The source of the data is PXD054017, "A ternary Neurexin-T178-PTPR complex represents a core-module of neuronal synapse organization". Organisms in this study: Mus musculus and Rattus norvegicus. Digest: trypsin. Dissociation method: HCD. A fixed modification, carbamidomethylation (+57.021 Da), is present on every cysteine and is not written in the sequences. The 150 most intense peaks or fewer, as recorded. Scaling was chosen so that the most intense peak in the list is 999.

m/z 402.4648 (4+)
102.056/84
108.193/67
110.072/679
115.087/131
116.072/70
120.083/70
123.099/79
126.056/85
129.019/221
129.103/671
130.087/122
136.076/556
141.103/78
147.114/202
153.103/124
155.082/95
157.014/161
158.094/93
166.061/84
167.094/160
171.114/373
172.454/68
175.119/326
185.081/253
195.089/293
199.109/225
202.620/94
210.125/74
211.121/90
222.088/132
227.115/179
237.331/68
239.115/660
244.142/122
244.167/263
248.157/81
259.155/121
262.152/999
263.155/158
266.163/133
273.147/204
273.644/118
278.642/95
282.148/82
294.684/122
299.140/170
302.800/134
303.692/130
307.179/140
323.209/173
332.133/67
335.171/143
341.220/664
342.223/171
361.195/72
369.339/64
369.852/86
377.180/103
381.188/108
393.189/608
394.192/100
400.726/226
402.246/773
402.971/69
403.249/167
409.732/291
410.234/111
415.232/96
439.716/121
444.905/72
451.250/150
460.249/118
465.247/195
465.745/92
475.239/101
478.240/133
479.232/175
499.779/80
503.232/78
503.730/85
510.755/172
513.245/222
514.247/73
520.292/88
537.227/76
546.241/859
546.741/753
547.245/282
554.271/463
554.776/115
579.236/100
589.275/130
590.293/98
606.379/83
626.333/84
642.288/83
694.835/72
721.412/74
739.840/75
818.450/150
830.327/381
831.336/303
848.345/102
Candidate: THPGPTPTPDHKPPK
Estimated confidence: very strong
Mods: none
Precursor error: +2.3 ppm
Matched intensity: 33%
Bonds covered: 9 of 14
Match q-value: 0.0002
From protein: SRC kinase signaling inhibitor 1 (Srcin1, Q9QXY2)
Protein's organism: Rattus norvegicus
Order not fixed by the main ion series: T1-H2, P3-G4, P5-P7, H11-K12
Peak identities: [(110.072, "imm. H"), (129.103, "y1-H2O"), (130.087, "y1-NH3"), (147.114, "y1"), (171.114, "y3++"), (211.121, "a2"), (239.115, "b2"), (244.167, "y2"), (303.692, "y5++"), (307.179, "y8+++"), (323.209, "y3-H2O"), (341.220, "y3"), (342.223, "y3 isotope"), (381.188, "internal DHK"), (393.189, "b4"), (394.192, "b4 isotope"), (400.726, "y7-H2O++"), (409.732, "y7++"), (410.234, "y7++ isotope"), (451.250, "y8-H2O++"), (460.249, "y8++"), (478.240, "internal PDHK"), (499.779, "y9-H2O++"), (606.379, "y5"), (721.412, "y6"), (818.450, "y7")]